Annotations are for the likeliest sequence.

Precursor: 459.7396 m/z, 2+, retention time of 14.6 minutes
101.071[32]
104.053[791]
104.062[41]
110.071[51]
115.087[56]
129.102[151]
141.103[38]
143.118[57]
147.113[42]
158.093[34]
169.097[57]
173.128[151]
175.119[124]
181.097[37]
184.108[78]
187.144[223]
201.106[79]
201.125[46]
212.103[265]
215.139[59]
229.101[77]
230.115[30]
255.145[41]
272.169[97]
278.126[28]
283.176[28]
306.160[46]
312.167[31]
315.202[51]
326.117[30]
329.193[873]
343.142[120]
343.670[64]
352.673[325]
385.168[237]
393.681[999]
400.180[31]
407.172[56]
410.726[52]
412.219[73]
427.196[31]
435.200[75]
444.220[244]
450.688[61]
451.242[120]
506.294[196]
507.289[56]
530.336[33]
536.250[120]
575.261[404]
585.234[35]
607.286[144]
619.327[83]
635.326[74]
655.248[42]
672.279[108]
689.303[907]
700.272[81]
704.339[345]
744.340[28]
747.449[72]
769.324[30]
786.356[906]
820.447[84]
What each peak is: immonium M = 104.05, y1-17 = 158.09, y1 = 175.12, a2 = 187.14, b2 = 215.14, y2 = 306.16, y6-18^2+ = 343.67, y6^2+ = 352.67, y3 = 435.20, y4 = 536.25, y5 = 607.29, y6 = 704.34
Rank 1: TLPATEMR
Confidence: 0.99
Modifications: none
Calculated monoisotopic mass: 917.4641 Da
Intensity explained: 24%
Bond coverage: 6 of 7
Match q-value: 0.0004
Source protein: Polysaccharide deacetylase (Amuc_1616, B2ULZ2)
Residues: 141-148
Taxon: Akkermansia muciniphila
Likely co-fragmented peptide: MPNMDGPR [z=2] - b2 = 229.10, y2 = 272.17, y3 = 329.19, b3 = 343.14, y4 = 444.22, y5 = 575.26, y6 = 689.30, y7 = 786.36

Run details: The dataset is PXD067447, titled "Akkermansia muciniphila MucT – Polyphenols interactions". Material from Akkermansia muciniphila ATCC BAA-835 was analysed. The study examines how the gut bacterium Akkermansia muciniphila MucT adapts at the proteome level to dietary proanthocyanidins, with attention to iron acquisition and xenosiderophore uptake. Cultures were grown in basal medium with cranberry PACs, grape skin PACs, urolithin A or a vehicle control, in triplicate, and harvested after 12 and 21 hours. The sample: strain: MucT (ATCC BAA-835); material: cells; medium: basal medium; treatment: vehicle control; time: 12 h. For digestion, trypsin was used. Instrument and fragmentation method: Orbitrap Exploris 480, HCD.